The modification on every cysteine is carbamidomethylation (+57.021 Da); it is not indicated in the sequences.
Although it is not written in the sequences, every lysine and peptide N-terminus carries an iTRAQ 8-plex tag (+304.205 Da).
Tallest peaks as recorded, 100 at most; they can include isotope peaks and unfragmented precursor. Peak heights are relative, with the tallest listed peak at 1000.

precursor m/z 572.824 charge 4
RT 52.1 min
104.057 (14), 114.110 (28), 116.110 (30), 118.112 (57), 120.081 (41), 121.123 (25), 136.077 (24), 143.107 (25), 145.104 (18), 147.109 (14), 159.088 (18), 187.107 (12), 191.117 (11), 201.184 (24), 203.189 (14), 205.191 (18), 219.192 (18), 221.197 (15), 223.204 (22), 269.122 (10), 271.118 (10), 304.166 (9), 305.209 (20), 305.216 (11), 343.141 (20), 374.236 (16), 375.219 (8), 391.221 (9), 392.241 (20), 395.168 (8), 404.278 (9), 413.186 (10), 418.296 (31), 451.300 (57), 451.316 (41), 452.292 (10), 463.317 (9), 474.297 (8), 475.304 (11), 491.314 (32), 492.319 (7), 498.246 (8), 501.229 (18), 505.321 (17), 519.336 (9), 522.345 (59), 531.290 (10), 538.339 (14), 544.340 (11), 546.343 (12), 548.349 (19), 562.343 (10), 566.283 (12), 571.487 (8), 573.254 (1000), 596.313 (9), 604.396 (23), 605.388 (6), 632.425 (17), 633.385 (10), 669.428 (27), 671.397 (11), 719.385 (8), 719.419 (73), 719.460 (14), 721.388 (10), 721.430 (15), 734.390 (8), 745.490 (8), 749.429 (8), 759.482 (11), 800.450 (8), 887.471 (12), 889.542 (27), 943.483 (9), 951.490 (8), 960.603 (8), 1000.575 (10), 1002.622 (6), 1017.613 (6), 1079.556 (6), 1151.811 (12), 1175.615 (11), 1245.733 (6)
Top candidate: SVLDIGAGTGILSMFAK
Est. probability: 0.90
Modified residues: only the fixed ones; Formula: C89[13C]14H174N24[15N]2O29S; Theoretical neutral mass: 2287.3071 Da; Bond coverage: 10 of 16; Source protein: Protein arginine N-methyltransferase domain-containing protein (PRMT9, A0ABI7YAK0); Neutral mass: 2287.267 Da
Annotation:
m/z 451.32: y(1)
m/z 522.35: y(2)
m/z 669.43: y(3)
m/z 800.45: y(4)
m/z 1000.58: y(6)
m/z 392.24: b(1)
m/z 491.31: b(2)
m/z 604.40: b(3)
m/z 719.42: b(4)
m/z 889.54: b(6)
m/z 505.32: y(2)-17
m/z 463.32: a(2)
m/z 305.21: whole tag
m/z 114.11: tag reporter
m/z 116.11: tag reporter
m/z 118.11: tag reporter
m/z 492.32: b(2) isotope

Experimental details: Sampled organism(s): Felis catus. Conditions of this sample: time: 7 days post-infection. Protein cleavage by trypsin. Measurements were performed with TripleTOF 5600 as the instrument.